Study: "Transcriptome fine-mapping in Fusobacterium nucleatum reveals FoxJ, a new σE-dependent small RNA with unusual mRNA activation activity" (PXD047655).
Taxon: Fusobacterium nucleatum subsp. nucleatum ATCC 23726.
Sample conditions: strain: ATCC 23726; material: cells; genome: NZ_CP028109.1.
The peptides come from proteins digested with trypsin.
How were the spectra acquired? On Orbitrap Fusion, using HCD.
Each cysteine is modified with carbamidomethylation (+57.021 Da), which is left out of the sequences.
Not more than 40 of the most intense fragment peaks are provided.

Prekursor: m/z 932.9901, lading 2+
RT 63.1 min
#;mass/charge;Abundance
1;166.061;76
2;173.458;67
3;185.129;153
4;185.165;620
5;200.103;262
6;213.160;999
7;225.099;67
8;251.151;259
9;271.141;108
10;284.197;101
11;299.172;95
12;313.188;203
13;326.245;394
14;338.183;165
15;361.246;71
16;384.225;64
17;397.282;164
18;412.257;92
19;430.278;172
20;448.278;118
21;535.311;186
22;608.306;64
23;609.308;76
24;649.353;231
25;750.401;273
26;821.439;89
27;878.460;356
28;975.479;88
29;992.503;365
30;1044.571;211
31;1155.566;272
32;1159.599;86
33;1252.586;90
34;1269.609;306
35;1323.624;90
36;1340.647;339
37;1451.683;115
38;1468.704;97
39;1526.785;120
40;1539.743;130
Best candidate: VIIAQANYNGATNSSTIK
Assignment confidence: 99%
Chemical formula: C80H133N23O28
Calculated monoisotopic mass: 1863.9690 Da
Matched intensity: 79%
Backbone bonds with an ion: 14 of 17
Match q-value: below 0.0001
Protein match: Autotransporter beta-domain protein (HMPREF0397_1283, D5RDJ8)
Protein's organism: Fusobacterium nucleatum
Precursor neutral mass: 1863.966 Da
Stretches of unproven order: V1-I2, T16-K18
Identified fragments:
185.129,internal-IA
185.165,a2
200.103,internal-AQ
213.160,b2
271.141,internal-AQA
313.188,internal-IAQ
326.245,b3
361.246,y3
384.225,internal-IAQA
397.282,b4
448.278,y4
535.311,y5
649.353,y6
750.401,y7
821.439,y8
878.460,y9
975.479,y10-NH3
992.503,y10
1155.566,y11
1252.586,y12-NH3
1269.609,y12
1323.624,y13-NH3
1340.647,y13
1451.683,y14-NH3
1468.704,y14
1539.743,y15